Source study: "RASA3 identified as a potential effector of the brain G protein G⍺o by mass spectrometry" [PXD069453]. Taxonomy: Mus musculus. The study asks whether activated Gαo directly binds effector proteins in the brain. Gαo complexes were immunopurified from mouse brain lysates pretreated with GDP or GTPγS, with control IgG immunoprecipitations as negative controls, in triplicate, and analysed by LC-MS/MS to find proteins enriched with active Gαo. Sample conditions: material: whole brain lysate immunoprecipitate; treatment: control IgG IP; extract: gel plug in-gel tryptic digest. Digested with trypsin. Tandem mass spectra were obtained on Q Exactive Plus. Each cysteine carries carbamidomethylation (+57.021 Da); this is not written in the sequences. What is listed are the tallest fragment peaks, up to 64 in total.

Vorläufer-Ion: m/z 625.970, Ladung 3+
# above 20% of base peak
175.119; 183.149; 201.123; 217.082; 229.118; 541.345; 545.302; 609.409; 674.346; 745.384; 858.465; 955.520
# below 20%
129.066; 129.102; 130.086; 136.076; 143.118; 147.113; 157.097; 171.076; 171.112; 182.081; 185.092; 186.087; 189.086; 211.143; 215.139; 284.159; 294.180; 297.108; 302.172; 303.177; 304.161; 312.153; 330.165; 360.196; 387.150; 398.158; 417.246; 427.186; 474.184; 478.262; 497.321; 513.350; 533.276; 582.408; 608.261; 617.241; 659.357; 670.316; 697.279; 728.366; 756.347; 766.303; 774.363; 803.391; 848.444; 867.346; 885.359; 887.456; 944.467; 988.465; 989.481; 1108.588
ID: SPSDSSTASTPIAEQIER
Confidence: secure
PTMs: none; Molecular formula: C76H126N22O33; Matched intensity: 38%; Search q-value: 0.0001; Taxon: Mus musculus; Precursor neutral mass: 1874.888 Da
Annotated peaks: 157.097 a2 | 175.119 y1 | 185.092 b2 | 304.161 y2 | 387.150 b4 | 417.246 y3 | 474.184 b5 | 478.262 y8²⁺ | 545.302 y4 | 674.346 y5 | 728.366 y6-NH3 | 745.384 y6 | 858.465 y7 | 955.520 y8